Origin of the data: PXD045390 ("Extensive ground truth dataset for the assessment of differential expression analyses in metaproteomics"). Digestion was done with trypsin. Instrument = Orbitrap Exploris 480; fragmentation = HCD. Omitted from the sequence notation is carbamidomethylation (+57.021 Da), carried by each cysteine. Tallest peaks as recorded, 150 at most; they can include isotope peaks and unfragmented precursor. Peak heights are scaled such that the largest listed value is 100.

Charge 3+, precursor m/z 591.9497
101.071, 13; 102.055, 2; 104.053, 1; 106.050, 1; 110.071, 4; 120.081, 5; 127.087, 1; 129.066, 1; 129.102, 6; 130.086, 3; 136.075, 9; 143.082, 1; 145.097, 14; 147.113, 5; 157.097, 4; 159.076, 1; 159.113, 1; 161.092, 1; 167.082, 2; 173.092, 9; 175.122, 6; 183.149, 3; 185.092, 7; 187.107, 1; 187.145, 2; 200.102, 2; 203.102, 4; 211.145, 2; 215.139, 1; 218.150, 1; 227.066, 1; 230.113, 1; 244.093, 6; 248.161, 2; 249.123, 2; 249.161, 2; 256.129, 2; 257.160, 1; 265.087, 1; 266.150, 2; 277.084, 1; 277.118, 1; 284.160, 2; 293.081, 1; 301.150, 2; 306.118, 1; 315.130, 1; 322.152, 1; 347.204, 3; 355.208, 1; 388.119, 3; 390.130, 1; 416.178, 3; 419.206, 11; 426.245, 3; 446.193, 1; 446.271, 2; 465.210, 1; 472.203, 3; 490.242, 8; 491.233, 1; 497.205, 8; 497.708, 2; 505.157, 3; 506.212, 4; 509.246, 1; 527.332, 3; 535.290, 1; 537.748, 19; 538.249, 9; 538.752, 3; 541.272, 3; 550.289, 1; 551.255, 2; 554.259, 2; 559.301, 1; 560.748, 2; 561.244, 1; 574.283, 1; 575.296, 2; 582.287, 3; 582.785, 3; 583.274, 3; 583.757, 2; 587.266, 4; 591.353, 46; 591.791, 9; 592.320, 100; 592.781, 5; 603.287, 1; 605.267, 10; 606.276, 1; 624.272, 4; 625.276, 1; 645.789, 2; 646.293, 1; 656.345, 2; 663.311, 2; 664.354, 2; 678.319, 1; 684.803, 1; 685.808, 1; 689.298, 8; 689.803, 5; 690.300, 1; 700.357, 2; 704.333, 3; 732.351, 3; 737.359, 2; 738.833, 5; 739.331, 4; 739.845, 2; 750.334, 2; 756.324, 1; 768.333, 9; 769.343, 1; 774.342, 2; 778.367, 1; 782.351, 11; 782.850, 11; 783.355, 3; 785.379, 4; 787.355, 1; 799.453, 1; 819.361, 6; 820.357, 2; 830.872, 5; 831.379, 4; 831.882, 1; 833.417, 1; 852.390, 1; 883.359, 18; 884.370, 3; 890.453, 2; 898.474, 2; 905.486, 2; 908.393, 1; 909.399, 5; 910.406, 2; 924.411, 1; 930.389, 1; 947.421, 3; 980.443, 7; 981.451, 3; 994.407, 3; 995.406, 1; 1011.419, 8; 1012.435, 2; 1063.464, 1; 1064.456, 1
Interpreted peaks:
y1 +R 175.12
y3 +HC 472.20
y8++ 537.75
y10++ +TD 645.79
y11++ +S 689.30
y12++ +V 738.83
y13++ +S 782.35
y14++ +P 830.87
b2 +IP 211.15
b7 700.36
a2 183.15
int(PSV-H2O) 266.15
int(PSV) 284.16
int(PSVSTD) 587.27
int(PAYRD) 603.29
imm H 110.07
imm Y 136.08
y8++ 13C 538.25
y8++ 13C2 538.75
y10++ 13C 646.29
y11++ 13C 689.80
y11++ 13C2 690.30
y12++ 13C 739.33
y13++ 13C 782.85
y13++ 13C2 783.36
y14++ 13C 831.38
y14++ 13C2 831.88
Peptide: IPSVSTDPAYRDHCR - 0.99
Mods: only the fixed ones | Precursor error: +0.5 ppm | Backbone bonds with an ion: 8 of 14 | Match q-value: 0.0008 | Measured neutral mass: 1772.827 Da
Likely interfering peptide: TAQDYDAPM[Oxidation]R, 2+, precursor 592.26. Ions: b2 173.09, b3 301.15, y2 322.15, b4 416.18, y3 419.21, y4 490.24, y5 605.27, y6 768.33, y7 883.36, y8 1011.42